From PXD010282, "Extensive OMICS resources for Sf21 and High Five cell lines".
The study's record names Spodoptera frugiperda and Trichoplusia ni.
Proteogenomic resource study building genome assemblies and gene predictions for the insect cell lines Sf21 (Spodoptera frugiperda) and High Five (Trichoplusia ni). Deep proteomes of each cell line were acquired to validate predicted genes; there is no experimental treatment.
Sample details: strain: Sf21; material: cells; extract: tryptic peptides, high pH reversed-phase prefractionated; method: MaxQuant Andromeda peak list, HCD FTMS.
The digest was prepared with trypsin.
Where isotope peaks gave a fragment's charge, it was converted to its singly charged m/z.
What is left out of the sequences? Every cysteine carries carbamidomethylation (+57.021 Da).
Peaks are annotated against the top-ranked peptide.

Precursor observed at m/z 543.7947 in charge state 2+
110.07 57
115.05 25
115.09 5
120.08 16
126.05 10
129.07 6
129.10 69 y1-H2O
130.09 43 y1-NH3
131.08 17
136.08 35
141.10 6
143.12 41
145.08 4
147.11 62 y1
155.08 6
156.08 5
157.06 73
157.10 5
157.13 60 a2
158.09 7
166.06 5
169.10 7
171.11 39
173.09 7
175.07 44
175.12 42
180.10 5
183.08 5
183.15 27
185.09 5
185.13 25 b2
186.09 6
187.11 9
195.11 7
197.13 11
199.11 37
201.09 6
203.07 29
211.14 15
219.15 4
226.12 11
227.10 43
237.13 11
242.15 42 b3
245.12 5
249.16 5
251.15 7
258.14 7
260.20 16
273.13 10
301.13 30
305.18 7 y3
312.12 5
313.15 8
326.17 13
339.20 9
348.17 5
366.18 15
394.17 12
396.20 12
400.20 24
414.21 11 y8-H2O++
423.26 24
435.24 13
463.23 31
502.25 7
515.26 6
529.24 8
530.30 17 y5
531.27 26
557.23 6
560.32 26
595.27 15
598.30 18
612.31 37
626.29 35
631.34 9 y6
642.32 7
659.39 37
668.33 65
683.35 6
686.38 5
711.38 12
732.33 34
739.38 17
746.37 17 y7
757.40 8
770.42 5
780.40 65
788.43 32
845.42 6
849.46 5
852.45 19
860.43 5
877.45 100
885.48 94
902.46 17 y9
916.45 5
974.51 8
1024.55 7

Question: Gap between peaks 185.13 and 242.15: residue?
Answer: Gap: 57.02 | Match: glycine (G) | Residue mass: 57.02

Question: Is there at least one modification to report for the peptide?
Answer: No modifications to list.

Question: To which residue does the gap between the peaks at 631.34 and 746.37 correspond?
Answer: Between the peaks lies a gap of 115.03, matching aspartate (D), for which the residue mass is 115.03.

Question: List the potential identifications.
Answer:
#1 ALGVDTPQSAK, high, 99%

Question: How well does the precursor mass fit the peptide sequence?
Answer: That is an error of +2.9 ppm, since the calculated m/z is 543.7931.

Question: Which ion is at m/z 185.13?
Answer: m/z 185.13 is identified as b2, representing the first 2 residues (AL), charge 1+.

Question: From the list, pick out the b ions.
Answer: b2 and b3.